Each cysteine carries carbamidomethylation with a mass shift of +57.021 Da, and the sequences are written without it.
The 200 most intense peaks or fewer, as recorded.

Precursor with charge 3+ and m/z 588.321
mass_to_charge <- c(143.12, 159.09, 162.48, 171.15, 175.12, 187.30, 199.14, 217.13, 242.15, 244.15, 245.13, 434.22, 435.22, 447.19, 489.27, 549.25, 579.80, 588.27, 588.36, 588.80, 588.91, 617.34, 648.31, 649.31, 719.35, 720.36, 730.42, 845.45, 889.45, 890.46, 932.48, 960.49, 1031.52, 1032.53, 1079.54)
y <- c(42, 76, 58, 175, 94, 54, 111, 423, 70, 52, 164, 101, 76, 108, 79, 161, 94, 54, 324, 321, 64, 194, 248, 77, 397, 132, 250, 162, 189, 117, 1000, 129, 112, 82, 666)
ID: VVSLYAVAAGLAVDCVR
Match confidence: high, 99%
Share of listed intensity explained: 31%; Cleavages seen: 8 of 16; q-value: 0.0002; Organism: Homo sapiens
Peak annotations:
y1+: 175.12
y4+: 549.25
y5+: 648.31
y6+: 719.35
y8+: 889.45
y9+: 960.49
y10+: 1031.52
b2+: 199.14
a2+: 171.15
internal SLYA: 435.22
y6+ 13C: 720.36
y8+ 13C: 890.46
y10+ 13C: 1032.53

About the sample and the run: Sample source (organism): Homo sapiens. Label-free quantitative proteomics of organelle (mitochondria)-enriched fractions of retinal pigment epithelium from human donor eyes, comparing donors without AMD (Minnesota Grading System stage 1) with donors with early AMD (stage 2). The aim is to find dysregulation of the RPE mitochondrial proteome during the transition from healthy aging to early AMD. Conditions of this sample: material: retinal pigment epithelium, organelle-enriched fraction; clinical group: early AMD (Minnesota Grading System stage 2). Digestion of the proteins employed trypsin. Note that the instrument was Orbitrap Fusion Lumos.